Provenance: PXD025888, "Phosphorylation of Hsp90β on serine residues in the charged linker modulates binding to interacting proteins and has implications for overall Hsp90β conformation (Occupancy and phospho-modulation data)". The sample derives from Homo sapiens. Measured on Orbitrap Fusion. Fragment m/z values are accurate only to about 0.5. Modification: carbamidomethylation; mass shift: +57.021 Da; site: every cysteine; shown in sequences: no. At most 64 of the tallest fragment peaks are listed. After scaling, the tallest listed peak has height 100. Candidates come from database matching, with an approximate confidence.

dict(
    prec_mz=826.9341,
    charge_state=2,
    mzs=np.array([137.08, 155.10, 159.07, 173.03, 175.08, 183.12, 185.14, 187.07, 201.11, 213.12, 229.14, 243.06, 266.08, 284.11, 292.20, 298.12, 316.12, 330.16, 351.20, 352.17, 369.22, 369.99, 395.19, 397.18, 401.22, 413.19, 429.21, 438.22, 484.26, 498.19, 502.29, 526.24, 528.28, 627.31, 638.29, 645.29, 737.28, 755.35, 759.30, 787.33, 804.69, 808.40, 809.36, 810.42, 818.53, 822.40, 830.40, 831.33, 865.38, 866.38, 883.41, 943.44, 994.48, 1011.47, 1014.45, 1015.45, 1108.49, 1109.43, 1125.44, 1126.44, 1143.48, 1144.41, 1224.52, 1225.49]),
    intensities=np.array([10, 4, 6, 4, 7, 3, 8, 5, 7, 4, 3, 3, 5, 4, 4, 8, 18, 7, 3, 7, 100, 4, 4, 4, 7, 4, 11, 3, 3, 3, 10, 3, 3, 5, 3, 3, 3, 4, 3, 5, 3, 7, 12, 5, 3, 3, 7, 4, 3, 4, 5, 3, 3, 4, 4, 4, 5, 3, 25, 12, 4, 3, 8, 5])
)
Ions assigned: y1 +K[Label:13C(6)15N(2)] 155.10, y2 +E 284.11, y3 +E 413.19, y4 +L 526.24, y5 +T 627.31, y6 +Q 755.35, y7 +Q 883.41, y8 +Q 1011.47, y9 +N 1125.44, y10 +V 1224.52, b2 +VT 201.11, b3 +D 316.12, b4 +L 429.21, b5 +V 528.28, y1-H2O 137.08, y2-H2O 266.08, y3-H2O 395.19, y6-H2O 737.28, y7-H2O 865.38, y7-NH3 866.38, y8-NH3 994.48, y9-NH3 1108.49, b2-H2O 183.12, b3-H2O 298.12, a2 173.03, a4 401.22, y9 isotope 1126.44, y10 isotope 1225.49
Candidate peptides: {"VTDLVNQQQTLEEK[Label:13C(6)15N(2)]": "near certain, 99%"}
Chemical formula: C63[13C]6H117N17[15N]2O27 | Theoretical neutral mass: 1651.8508 Da | Error: +1.7 ppm | Share of listed intensity explained: 41% | Organism: Homo sapiens | Observed mass: 1651.854 Da | Residues the ladder does not order: V1-T2